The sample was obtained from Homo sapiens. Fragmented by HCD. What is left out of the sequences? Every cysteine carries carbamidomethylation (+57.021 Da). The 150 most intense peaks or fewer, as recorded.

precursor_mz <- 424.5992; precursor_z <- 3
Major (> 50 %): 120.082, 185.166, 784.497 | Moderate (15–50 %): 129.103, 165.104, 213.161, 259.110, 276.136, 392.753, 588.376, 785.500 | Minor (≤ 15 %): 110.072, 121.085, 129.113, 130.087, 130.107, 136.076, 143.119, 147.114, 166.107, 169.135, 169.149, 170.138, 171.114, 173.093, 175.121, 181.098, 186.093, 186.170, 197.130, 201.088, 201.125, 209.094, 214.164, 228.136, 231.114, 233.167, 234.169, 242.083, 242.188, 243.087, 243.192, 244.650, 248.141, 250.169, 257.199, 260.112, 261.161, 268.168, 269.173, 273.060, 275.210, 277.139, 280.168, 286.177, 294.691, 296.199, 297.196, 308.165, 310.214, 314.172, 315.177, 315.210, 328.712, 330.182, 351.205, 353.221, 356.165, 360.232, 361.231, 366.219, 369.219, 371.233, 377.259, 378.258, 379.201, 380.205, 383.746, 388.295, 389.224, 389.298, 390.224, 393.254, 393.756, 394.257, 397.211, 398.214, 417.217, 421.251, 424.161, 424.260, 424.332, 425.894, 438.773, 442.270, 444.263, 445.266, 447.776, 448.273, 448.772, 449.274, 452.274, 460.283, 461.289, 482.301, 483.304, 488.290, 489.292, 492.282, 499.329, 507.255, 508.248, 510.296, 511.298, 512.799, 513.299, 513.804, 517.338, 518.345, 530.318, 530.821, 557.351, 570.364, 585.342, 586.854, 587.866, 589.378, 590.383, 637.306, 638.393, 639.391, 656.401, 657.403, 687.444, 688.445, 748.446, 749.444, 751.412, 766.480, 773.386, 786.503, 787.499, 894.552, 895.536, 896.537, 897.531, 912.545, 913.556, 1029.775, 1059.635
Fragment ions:
147.11  y1+
275.21  y2+
388.30  y3+
517.34  y4+
588.38  y5+
294.69  y5++
687.44  y6+
784.50  y7+
392.75  y7++
1059.64  y9+
530.32  y9++
586.85  y10++
213.16  b2+
360.23  b3+
488.29  b4+
585.34  b5+
129.10  y1-H2O+
130.09  y1-NH3+
257.20  y2-H2O+
499.33  y4-H2O+
250.17  y4-H2O++
570.36  y5-H2O+
286.18  y5-NH3++
766.48  y7-H2O+
383.75  y7-H2O++
894.55  y8-H2O+
895.54  y8-NH3+
447.78  y8-H2O++
448.27  y8-NH3++
185.17  a2+
557.35  a5+
143.12  internal VA-CO
169.14  internal PV-CO
171.11  internal VA
173.09  internal AE-CO
197.13  internal PV
201.09  internal AE
233.17  internal IF-CO
242.19  internal LK
248.14  internal FQ-CO
261.16  internal IF
268.17  internal PVA
276.14  internal FQ
314.17  internal AEL
353.22  internal ELK-H2O
371.23  internal ELK
389.22  internal IFQ
397.21  internal PVAE
442.27  internal AELK
510.30  internal PVAEL
638.39  internal PVAELK
120.08  F immonium
121.09  F immonium iso1
130.11  y1-H2O+ iso1
170.14  internal PV-CO iso1
186.17  a2+ iso1
214.16  b2+ iso1
234.17  internal IF-CO iso1
243.19  internal LK iso1
269.17  internal PVA iso1
277.14  internal FQ iso1
315.18  internal AEL iso1
389.30  y3+ iso1
390.22  internal IFQ iso1
393.25  y7++ iso1
393.76  y7++ iso2
394.26  y7++ iso3
398.21  internal PVAE iso1
448.77  y8-NH3++ iso1
449.27  y8-NH3++ iso2
489.29  b4+ iso1
511.30  internal PVAEL iso1
518.35  y4+ iso1
530.82  y9++ iso1
589.38  y5+ iso1
590.38  y5+ iso2
639.39  internal PVAELK iso1
688.45  y6+ iso1
785.50  y7+ iso1
786.50  y7+ iso2
896.54  y8-NH3+ iso1
Putative peptide: VIFQPVAELKK
Probability correct: 99%
Also possible: none found
Modified residues: none | Monoisotopic mass: 1270.7649 Da | Precursor error: +8.5 ppm | Share of listed intensity explained: 84% | Backbone bonds with an ion: 10 of 10 | Protein's organism: Homo sapiens | Measured neutral mass: 1270.776 Da | Order not shown by the fragments: none